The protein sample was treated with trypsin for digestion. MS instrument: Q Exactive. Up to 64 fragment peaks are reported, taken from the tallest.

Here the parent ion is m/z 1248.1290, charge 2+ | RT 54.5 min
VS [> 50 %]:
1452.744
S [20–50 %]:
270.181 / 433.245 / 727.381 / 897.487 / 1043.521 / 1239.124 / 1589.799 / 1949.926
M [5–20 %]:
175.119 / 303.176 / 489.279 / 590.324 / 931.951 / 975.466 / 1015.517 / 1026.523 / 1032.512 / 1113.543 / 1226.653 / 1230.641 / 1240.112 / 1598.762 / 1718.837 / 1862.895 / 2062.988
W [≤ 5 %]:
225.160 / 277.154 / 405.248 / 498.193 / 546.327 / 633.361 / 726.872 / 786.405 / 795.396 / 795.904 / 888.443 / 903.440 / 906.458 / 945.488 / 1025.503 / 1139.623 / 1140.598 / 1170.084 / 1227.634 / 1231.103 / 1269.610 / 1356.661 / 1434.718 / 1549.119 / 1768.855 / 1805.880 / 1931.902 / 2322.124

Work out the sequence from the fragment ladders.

From precursor m/z 1248.1290 and charge 2+, the neutral mass comes to 2494.243 Da.

Reading the y ions from the C-terminus, with water plus a proton (19.018) as the start:
y1 175.119: +156.101 = R
y2 303.176: +128.057 = Q
y4 489.279: +186.103 = a mass that would fit S + V
y5 590.324: +101.045 = T
y6 727.381: +137.057 = H
y8 897.487: +170.106 = a mass that would fit A + V, or G + L/I
y9 1026.523: +129.036 = E
y10 1139.623: +113.100 = L/I
y11 1226.653: +87.030 = S
y13 1452.744: +226.091 = a mass that would fit E + P
y14 1589.799: +137.055 = H
y15 1718.837: +129.038 = E
y16 1805.880: +87.043 = S
y17 1862.895: +57.015 = G
y18 1949.926: +87.031 = S
MH+ minus the last y ion: 545.32 = a stretch of undetermined residues

b series | from N-terminus | start H+ (1.007):
b? 270.181: +269.174 = a mass that would fit L/I + R
b? 433.245: +163.064 = Y
b? 546.327: +113.082 = L/I
b? 633.361: +87.034 = S
b? 906.458: +273.097 = a mass that would fit C(+57.02) + L/I, or S + W
b? 1043.521: +137.063 = H
b? 1269.610: +226.089 = a mass that would fit E + P
b? 1356.661: +87.051 = S

That gives {269.174}YLSGSEH{226.089}SLE{170.106}HT{186.103}QR; these steps do not settle the rest. Any L could be I.

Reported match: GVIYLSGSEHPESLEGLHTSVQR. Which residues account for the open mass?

269.174 Da is GVI, whose residues add up to 269.174.
226.089 Da is PE, whose residues add up to 226.095.
170.106 Da is GL, whose residues add up to 170.106.
186.103 Da is SV, whose residues add up to 186.100.
Whole peptide: calculated 2494.245 Da, measured 2494.243.

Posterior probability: 0.99
Annotated peaks: y1 175.119; b3 270.181; int(IY) 277.154; y2 303.176; a4 405.248; b4 433.245; y4 489.279; b5 546.327; y5 590.324; b6 633.361; y13²⁺ 726.872; y6 727.381; y14-H2O²⁺ 786.405; y14²⁺ 795.396; y14²⁺ iso1 795.904; b9-H2O 888.443; y8 897.487; y16²⁺ 903.440; b9 906.458; y17²⁺ 931.951; y18²⁺ 975.466; a10 1015.517; b10-H2O 1025.503; y9 1026.523; b10 1043.521; y20²⁺ 1113.543; y10 1139.623; y21²⁺ 1170.084; y11 1226.653; prec-H2O²⁺ 1239.124; b12 1269.610; b13 1356.661; y13-H2O 1434.718; y13 1452.744; y14 1589.799; b15 1598.762; y15 1718.837; b17 1768.855; y16 1805.880; y17 1862.895; y18-H2O 1931.902; y18 1949.926; y19 2062.988; y21-NH3 2322.124